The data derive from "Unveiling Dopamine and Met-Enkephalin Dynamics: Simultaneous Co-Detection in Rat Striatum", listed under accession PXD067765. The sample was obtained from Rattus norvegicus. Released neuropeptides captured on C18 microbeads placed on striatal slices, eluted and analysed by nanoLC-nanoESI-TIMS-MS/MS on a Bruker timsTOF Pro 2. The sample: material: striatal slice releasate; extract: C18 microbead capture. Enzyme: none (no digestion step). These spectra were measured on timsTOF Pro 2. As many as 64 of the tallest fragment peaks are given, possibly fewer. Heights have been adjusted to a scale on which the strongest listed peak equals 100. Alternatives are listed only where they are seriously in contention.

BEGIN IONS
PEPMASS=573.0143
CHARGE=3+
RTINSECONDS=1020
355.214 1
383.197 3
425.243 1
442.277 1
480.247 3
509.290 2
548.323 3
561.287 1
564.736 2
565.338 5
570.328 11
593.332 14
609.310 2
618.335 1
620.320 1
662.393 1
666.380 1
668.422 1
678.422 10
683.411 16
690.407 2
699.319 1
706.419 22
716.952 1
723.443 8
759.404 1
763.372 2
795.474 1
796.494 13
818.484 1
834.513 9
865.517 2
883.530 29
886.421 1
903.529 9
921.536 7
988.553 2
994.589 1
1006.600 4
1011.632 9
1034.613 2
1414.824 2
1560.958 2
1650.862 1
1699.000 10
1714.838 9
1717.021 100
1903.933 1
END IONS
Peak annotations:
parent+	1717.02
y8+	883.53
b6+	706.42
y6+	683.41
b5+	593.33
y7+	796.49
y5+	570.33
a6+	678.42
y9+	1011.63
b7+	834.51
b8-H2O+	903.53
y13-H2O++	723.44
b8+	921.54
b10-H2O++	565.34
b3+	383.20
b4+	480.25
y8-H2O+	865.52
b9+	1034.61
y14+	1560.96
b9-NH3++	509.29
b12-NH3+	1414.82
y9-NH3+	994.59
y4+	442.28
a3+	355.21
y6-NH3+	666.38
y4-NH3+	425.24
Top hit: RPEPLLKSIIQRPLG - secure, 99%
Modified residues: none
Chemical formula: C78H137N23O20
Precursor mass error: -11.6 ppm
Intensity explained: 85%
Bond coverage: 10 of 14
Protein match: Disks large-associated protein 2 (Dlgap2, P97837)
Location: 466-480
Organism: Rattus norvegicus
Measured neutral mass: 1716.021 Da
Residues whose order the peaks leave open: P2-E3, R12-G15